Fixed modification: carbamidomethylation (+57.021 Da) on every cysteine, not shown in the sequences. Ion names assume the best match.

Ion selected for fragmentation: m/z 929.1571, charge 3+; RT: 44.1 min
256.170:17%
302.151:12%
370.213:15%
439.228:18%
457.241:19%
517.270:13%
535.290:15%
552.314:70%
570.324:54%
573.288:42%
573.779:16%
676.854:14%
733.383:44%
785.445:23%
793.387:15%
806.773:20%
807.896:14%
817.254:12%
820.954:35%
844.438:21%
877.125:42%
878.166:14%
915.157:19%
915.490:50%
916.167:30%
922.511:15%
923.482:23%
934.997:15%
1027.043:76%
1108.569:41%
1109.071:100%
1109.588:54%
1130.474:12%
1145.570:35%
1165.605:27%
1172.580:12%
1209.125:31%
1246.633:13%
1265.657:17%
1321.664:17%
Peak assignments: 256.170 [b2]; 370.213 [b3]; 439.228 [b4-H2O]; 457.241 [b4]; 552.314 [b5-H2O]; 570.324 [b5]; 573.288 [y10++]; 733.383 [b6]; 820.954 [b15++]; 877.125 [y24+++]; 923.482 [prec-NH3+++]; 1027.043 [y19++]; 1108.569 [y20++]; 1109.071 [y20++ 13C]; 1145.570 [y10]; 1246.633 [b23++]; 1265.657 [y23++]
Interpretation: [+43.0058]-LVNSLYPDGSKPVKVPENPPSMVFK
Confidence: uncertain

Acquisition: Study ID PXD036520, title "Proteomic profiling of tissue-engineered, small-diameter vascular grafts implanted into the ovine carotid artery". Species of origin: Ovis aries. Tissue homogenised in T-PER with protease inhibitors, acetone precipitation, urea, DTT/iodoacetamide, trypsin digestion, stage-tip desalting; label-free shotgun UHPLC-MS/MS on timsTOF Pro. The protease used was trypsin. For these measurements the instrument was timsTOF Pro.